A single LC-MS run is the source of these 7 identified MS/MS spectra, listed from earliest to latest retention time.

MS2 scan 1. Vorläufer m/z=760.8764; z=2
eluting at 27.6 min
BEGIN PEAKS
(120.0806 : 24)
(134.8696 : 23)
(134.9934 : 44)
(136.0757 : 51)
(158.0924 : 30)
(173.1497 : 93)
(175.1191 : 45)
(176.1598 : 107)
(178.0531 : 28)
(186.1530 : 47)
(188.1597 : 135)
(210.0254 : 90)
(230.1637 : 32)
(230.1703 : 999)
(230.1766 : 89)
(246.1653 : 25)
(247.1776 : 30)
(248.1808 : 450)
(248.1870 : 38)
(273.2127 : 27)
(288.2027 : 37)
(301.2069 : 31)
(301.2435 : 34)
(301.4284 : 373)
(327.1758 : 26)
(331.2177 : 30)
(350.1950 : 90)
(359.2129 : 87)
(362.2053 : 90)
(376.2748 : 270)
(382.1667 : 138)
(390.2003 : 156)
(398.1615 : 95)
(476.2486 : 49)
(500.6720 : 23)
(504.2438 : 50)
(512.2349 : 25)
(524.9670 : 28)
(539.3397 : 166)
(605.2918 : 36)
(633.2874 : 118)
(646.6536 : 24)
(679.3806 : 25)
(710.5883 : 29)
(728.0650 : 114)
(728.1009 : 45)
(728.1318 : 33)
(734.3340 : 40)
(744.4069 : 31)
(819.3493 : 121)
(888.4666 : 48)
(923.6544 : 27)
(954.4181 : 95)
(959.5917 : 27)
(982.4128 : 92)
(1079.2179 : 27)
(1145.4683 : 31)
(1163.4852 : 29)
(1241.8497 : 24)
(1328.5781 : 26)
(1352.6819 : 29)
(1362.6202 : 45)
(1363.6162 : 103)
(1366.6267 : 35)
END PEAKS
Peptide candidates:
* (tmt)-C(cam)NEEGYYK(tmt) | 99%
Protein's organism: Mus musculus
Fragment matches: immonium Y 136.08, tag ion 230.17, a1 362.21, y1 376.27, b1 390.20, a2 476.25, b2 504.24, y2 539.34, a3 605.29, b3 633.29, b5 819.35, y5 888.47, a6 954.42, b6 982.41, b7 1145.47

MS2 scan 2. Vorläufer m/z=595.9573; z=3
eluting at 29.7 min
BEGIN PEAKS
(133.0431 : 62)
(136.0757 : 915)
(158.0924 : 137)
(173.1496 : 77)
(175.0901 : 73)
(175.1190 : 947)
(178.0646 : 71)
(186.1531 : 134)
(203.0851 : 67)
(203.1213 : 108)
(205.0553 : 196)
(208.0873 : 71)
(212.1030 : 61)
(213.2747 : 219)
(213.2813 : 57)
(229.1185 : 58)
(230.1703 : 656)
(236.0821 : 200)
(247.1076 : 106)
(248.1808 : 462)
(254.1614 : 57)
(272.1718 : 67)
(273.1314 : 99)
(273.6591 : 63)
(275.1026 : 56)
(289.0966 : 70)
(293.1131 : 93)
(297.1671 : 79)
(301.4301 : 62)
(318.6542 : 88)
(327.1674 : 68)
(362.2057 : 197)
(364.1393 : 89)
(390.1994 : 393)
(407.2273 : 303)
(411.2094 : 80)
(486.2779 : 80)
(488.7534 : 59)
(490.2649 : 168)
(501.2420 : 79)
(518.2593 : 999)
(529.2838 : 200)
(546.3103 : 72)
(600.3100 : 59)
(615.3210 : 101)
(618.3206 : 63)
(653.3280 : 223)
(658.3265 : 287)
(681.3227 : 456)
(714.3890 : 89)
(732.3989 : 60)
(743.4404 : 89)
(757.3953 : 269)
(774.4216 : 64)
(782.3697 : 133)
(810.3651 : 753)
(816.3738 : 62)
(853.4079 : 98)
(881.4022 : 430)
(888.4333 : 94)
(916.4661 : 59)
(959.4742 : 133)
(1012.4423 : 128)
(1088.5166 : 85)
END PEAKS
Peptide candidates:
* (tmt)-C(cam)QYEAMVETNRR | 99%
Protein's organism: Mus musculus
Fragment matches: immonium C(cam) 133.04, immonium Y 136.08, y1-NH3 158.09, int(AM-CO) 175.09, y1 175.12, int(AM) 203.09, int(VE) 229.12, tag ion 230.17, y4 2+ 273.66, int(YE-H2O) 275.10, int(YE) 293.11, a1 362.21, b1 390.20, y8 2+ 488.75, a2 490.26, int(ETNR) 501.24, b2 518.26, y4-NH3 529.28, y4 546.31, a3 653.33, y5-NH3 658.33, b3 681.32, y6-NH3 757.40, y6 774.42, a4 782.37, b4 810.37, a5 853.41, b5 881.40, y7-NH3 888.43, y8-NH3 959.47, b6 1012.44, y9-NH3 1088.52

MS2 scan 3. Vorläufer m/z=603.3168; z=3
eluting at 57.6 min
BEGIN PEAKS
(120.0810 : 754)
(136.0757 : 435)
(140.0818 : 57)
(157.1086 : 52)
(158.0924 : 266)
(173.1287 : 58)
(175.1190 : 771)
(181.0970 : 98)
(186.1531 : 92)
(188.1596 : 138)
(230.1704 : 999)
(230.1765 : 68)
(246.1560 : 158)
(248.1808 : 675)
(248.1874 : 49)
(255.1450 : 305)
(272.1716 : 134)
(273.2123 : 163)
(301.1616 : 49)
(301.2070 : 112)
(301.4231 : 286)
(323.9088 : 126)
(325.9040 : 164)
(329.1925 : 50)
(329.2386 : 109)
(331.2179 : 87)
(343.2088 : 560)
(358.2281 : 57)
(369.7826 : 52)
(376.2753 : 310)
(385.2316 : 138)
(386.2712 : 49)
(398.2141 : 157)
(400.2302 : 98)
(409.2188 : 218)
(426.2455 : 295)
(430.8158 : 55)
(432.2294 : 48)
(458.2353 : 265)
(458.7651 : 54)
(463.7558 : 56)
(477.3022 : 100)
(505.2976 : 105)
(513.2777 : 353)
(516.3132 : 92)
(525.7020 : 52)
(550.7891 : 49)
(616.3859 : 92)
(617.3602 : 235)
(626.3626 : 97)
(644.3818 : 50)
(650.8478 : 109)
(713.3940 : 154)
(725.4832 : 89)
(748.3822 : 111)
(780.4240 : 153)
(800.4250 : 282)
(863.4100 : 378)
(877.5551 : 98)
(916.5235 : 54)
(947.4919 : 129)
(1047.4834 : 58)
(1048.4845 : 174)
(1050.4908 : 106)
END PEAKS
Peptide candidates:
* (tmt)-RFTYFSSLSPM(ox)AR | 90%
Protein's organism: Mus musculus
Fragment matches: immonium F 120.08, immonium Y 136.08, y1-H2O 157.11, y1-NH3 158.09, y1 175.12, tag ion 230.17, y2 246.16, y3-CH4SO 329.19, b1 386.27, y4-CH4SO 426.25, b5-H2O 2+ 463.76, y5-CH4SO 513.28, b2-NH3 516.31, b7-H2O 2+ 550.79, b3-H2O 616.39, b3-NH3 617.36, y6-CH4SO 626.36, b9-H2O 2+ 650.85, y7-CH4SO 713.39, b4-NH3 780.42, y8-CH4SO 800.43, y9-CH4SO 947.49

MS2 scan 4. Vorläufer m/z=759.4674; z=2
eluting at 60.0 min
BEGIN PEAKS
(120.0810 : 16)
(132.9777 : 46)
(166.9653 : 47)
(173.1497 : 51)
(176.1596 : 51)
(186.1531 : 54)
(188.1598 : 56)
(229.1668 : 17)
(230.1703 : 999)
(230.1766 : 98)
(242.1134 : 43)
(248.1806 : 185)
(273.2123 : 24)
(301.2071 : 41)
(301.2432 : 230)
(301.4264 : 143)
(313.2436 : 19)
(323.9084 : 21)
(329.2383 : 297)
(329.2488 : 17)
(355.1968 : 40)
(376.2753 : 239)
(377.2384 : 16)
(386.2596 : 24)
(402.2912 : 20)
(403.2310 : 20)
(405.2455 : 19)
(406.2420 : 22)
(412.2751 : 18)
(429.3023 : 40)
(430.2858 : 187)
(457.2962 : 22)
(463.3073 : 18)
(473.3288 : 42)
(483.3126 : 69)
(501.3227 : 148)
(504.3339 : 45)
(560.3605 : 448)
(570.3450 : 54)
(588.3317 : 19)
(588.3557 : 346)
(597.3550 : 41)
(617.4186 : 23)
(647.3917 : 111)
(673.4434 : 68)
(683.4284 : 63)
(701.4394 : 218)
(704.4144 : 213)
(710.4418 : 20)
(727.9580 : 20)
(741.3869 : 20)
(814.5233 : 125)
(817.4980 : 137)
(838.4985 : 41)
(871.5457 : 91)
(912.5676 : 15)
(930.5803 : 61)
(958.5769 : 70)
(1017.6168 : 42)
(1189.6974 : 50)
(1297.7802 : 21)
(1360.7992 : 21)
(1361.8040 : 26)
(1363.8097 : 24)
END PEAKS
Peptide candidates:
* (tmt)-VTASLLGSPSK(tmt) | 99%
Protein's organism: Mus musculus
Fragment matches: tag ion 230.17, int(GSP) 242.11, a1 301.24, b1 329.24, int(LGSP) 355.20, y1 376.28, a2 402.29, b2-H2O 412.28, b2 430.29, y2 463.31, a3 473.33, b3-H2O 483.31, b3 501.32, y3 560.36, b4-H2O 570.35, b4 588.36, y4 647.39, a5 673.44, b5-H2O 683.43, b5 701.44, y5 704.41, b6 814.52, y6 817.50, b7 871.55, y7-H2O 912.57, y7 930.58, b8 958.58, y8 1017.62, y10 1189.70

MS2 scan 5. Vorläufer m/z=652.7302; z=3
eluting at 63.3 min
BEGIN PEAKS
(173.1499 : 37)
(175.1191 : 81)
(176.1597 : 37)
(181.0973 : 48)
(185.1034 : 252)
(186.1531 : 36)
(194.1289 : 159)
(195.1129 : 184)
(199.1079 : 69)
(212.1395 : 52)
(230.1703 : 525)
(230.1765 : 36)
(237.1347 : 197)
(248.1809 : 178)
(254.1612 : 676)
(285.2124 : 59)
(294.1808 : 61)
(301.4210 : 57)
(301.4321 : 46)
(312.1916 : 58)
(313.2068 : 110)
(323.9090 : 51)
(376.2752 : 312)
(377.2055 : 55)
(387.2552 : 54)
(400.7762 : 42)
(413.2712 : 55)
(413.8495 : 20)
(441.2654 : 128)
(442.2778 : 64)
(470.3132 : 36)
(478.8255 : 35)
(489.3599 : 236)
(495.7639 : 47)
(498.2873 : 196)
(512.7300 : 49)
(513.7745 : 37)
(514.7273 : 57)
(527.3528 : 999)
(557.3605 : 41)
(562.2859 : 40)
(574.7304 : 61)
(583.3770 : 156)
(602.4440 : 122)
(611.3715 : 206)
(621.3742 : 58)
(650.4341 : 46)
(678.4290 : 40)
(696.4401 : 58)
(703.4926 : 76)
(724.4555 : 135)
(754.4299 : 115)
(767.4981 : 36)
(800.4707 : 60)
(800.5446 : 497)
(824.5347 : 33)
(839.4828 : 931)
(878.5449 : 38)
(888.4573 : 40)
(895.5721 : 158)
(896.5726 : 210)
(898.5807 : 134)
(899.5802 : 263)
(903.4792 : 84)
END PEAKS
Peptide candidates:
* (tmt)-M(ox)QGILDPRPTIIK(tmt) | 99%
Protein's organism: Mus musculus
Fragment matches: tag ion 230.17, int(PTI-H2O) 294.18, int(PTI) 312.19, y1 376.28, b1 377.21, y5 2+ 400.78, b2-CH4SO 441.27, y6-NH3 2+ 470.31, y6 2+ 478.83, y2 489.36, b3-CH4SO 498.29, y7 2+ 527.35, b3 562.29, y3 602.44, b4-CH4SO 611.37, int(PRPTII) 678.43, y4 703.49, b5-CH4SO 724.46, y5 800.54, b6-CH4SO 839.48, b6 903.48

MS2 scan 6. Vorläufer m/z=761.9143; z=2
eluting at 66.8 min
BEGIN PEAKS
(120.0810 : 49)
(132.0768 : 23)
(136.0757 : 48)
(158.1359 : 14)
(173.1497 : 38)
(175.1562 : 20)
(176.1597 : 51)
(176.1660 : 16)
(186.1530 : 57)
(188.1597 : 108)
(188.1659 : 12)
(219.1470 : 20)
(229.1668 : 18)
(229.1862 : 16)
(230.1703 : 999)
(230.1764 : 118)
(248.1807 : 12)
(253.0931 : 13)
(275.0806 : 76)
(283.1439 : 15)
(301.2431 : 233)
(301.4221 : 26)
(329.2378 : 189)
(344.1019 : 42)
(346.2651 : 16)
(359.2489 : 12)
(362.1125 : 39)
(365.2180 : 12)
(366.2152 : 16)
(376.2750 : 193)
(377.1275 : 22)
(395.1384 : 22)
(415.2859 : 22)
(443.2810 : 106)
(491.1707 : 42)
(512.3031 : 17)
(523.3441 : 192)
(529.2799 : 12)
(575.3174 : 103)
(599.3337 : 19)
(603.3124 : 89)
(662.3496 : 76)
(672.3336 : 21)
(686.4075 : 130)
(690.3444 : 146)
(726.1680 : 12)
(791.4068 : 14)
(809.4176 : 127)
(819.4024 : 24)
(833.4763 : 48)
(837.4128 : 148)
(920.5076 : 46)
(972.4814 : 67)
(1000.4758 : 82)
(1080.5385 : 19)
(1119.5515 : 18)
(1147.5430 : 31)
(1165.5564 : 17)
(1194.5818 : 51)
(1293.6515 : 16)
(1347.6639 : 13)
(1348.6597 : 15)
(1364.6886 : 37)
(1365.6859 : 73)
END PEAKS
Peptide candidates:
* (tmt)-VNC(cam)SFYFK(tmt) | 99%
Fragment matches: immonium F 120.08, immonium Y 136.08, tag ion 230.17, int(NC(cam)) 275.08, a1 301.24, b1 329.24, int(NC(cam)S-H2O) 344.10, y1-NH3 359.25, int(NC(cam)S) 362.11, y1 376.28, int(C(cam)SF-H2O) 377.13, int(C(cam)SF) 395.14, a2 415.29, b2 443.28, y2 523.34, a3 575.32, b3 603.31, a4 662.35, b4-H2O 672.33, y3 686.41, b4 690.34, a5 809.42, b5-H2O 819.40, y4 833.48, b5 837.41, y5 920.51, a6 972.48, b6 1000.48, y6 1080.54, a7 1119.55, b7 1147.54, y7 1194.58

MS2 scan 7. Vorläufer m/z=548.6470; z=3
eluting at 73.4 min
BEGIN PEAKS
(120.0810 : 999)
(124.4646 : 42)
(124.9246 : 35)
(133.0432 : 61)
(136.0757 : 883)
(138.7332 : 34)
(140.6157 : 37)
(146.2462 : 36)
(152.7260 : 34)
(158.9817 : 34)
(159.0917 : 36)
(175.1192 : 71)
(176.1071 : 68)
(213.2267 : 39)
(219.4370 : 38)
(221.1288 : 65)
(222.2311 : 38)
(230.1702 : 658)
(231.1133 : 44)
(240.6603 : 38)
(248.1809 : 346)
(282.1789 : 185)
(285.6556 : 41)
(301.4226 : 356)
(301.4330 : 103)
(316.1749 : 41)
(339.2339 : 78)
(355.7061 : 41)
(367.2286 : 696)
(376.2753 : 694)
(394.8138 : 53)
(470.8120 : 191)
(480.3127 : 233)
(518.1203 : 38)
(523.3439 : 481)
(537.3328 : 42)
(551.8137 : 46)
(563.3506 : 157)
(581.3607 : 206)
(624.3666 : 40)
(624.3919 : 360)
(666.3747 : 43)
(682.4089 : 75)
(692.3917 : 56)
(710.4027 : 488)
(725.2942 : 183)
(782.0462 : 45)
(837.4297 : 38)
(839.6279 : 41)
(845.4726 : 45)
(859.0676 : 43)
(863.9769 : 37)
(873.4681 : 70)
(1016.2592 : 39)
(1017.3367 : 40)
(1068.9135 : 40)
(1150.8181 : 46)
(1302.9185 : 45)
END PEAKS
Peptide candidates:
* (tmt)-HLTEYFTFK(tmt) | 99%
Fragment matches: immonium F 120.08, immonium Y 136.08, tag ion 230.17, b2 2+ 240.66, b3-H2O 2+ 282.18, a1 339.23, b4 2+ 355.71, b1 367.23, y1 376.28, b2 480.31, y2 523.34, b3-H2O 563.35, b3 581.36, y3 624.39, a4 682.41, b4-H2O 692.39, b4 710.40, a5 845.47, b5 873.47

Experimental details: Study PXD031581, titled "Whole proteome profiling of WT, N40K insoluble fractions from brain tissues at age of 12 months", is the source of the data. This sample is of Mus musculus origin. Recorded for this sample: run type: fraction series; material: hippocampus; time: 12 months of age; extract: RIPA-insoluble fraction (8 M urea, 2% SDS); tmt mix: wild type and N40K transgenic; fraction: 30. Digestion: trypsin. Fragment spectra were generated by HCD and measured on Q Exactive HF.